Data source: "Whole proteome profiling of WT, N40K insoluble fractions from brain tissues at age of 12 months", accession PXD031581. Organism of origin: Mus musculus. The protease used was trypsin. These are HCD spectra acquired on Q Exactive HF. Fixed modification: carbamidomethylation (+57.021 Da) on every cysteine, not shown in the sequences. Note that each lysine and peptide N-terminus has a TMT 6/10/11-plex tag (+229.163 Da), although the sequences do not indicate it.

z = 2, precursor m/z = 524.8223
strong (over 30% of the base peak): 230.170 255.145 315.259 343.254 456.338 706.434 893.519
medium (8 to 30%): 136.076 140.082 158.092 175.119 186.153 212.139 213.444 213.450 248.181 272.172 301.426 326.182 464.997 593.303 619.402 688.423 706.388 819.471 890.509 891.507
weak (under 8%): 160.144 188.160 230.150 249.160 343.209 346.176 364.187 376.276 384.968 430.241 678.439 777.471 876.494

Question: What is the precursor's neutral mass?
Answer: Using (m/z − 1.00728) × 2, the mass is 1047.630 Da.

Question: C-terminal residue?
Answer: The residue is arginine (R).

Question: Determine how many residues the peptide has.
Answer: Number of residues: 7.

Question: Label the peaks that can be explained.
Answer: whole tag = 230.170, y2-NH3 = 255.145, b2 = 456.338, b1 = 343.254, b4 = 706.434, a1 = 315.259, y1 = 175.119, b3 = 619.402, immonium Y = 136.076, y2 = 272.172, y6 = 706.388, y1-NH3 = 158.092, b4-H2O = 688.423, y5 = 593.303, y3-NH3 = 326.182, y4 = 430.241, b5 = 777.471, int(LYS-H2O) = 346.176, a4 = 678.439, int(LYS) = 364.187, y3 = 343.209

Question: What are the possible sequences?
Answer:
1) ILYSAPR [confident]

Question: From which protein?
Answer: Claudin-3 (Cldn3, Q9Z0G9), residues 195 to 201.